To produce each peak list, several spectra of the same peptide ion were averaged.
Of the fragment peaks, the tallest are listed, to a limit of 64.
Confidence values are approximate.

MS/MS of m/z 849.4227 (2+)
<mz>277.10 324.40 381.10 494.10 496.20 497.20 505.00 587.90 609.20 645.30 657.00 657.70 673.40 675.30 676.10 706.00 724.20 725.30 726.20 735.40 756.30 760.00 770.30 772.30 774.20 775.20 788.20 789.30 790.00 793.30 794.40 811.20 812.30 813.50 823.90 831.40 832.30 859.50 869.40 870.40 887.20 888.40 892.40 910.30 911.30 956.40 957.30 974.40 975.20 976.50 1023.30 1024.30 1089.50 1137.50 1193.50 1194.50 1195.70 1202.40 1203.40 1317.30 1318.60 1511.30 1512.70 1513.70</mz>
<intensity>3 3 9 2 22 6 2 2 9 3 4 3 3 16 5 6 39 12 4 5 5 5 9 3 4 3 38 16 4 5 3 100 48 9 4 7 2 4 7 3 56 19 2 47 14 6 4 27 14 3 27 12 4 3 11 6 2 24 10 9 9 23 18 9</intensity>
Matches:
1. DLFEGLLVSDLDGHPA (99%)
Modifications: none
Elemental formula: C76H116N18O26
Theoretical neutral mass: 1696.8308 Da
Matched intensity: 76%
Cleavages seen: 9 of 15
Protein's organism: Escherichia coli
Order not shown by the fragments: D1-L2, F3-E4, G5-L6, G13-A16
Assignments: 381.10 y4, 496.20 y5, 497.20 y5 M+1, 505.00 b4, 609.20 y6, 675.30 b6, 724.20 y7, 725.30 y7 M+1, 735.40 y14²⁺, 770.30 b7-H2O, 788.20 b7, 789.30 b7 M+1, 793.30 y8-H2O, 794.40 y8-H2O M+1, 811.20 y8, 812.30 y8 M+1, 869.40 b8-H2O, 870.40 b8-H2O M+1, 887.20 b8, 892.40 y9-H2O, 910.30 y9, 911.30 y9 M+1, 956.40 b9-H2O, 957.30 b9-H2O M+1, 974.40 b9, 1023.30 y10, 1024.30 y10 M+1, 1089.50 b10, 1193.50 y12, 1194.50 y12 M+1, 1202.40 b11, 1203.40 b11 M+1, 1317.30 b12

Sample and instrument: Sample organism: Escherichia coli. The experiment used CID for fragmentation. Fragment masses are of low resolution, good to about 0.5 m/z.